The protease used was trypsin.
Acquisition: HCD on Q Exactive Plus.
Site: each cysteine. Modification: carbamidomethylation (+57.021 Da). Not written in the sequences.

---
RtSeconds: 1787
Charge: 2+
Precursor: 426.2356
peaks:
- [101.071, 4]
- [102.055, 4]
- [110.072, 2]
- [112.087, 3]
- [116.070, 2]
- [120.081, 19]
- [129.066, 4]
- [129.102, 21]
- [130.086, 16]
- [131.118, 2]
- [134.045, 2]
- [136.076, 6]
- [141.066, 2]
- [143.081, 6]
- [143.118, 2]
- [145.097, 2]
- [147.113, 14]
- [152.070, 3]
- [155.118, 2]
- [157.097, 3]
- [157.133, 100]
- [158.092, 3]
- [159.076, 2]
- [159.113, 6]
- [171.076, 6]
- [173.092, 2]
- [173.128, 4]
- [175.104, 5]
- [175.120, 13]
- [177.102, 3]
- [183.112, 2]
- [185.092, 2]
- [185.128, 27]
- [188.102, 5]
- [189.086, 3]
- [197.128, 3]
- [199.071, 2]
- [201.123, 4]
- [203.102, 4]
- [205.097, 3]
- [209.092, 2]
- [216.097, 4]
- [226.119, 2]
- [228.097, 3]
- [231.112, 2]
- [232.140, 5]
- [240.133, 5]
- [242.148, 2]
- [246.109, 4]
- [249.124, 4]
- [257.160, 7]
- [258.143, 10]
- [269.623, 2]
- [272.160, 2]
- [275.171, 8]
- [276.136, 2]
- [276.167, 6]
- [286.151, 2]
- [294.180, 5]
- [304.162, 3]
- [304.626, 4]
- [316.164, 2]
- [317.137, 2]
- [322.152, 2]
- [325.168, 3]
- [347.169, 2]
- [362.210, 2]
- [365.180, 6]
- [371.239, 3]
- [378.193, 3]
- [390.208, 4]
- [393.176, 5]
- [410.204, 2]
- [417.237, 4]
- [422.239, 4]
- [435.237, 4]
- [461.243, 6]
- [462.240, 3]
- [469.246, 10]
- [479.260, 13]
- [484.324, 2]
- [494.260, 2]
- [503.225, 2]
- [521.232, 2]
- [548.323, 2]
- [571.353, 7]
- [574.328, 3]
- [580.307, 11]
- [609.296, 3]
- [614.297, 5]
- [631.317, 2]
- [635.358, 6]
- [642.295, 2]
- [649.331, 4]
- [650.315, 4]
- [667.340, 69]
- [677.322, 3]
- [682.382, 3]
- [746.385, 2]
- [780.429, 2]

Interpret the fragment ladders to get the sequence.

A precursor at m/z 426.2356 with charge 2+ means a neutral mass of 850.457 Da.

y series, read from the C-terminus, starting from water plus a proton (19.018):
y1 147.113: +128.095 = K
y2 275.171: +128.058 = Q
y3 422.239: +147.068 = F
y4 479.260: +57.021 = G
y5 580.307: +101.047 = T
y6 667.340: +87.033 = S
y7 780.429: +113.089 = L/I
From the last y ion to the intact peptide (MH+): 71.03 = A

b series (read from the N-terminus; start 1.007, a proton):
b2 185.128: +184.121 = possibly A + L/I (order not shown)
b3 272.160: +87.032 = S

The match is ALSTGFQK (calculated mass 850.455 Da). The mass differences alone cannot distinguish L from I.

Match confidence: 99%
Peaks accounted for: imm. Q = 101.071; imm. F = 120.081; y1-H2O = 129.102; y1-NH3 = 130.086; internal-TG-H2O = 141.066; y1 = 147.113; a2 = 157.133; internal-TG = 159.076; internal-ST-H2O = 171.076; internal-LS-CO = 173.128; internal-GF-CO = 177.102; internal-LS-H2O = 183.112; b2 = 185.128; internal-ST = 189.086; internal-LS = 201.123; internal-GF = 205.097; internal-STG-H2O = 228.097; y4++ = 240.133; internal-STG = 246.109; y2-H2O = 257.160; y2-NH3 = 258.143; b3 = 272.160; y2 = 275.171; internal-FQ = 276.136; y6-H2O++ = 325.168; internal-STGF = 393.176; y3 = 422.239; y4 = 479.260; y5 = 580.307; y6-H2O = 649.331; y6-NH3 = 650.315; y6 = 667.340; y7 = 780.429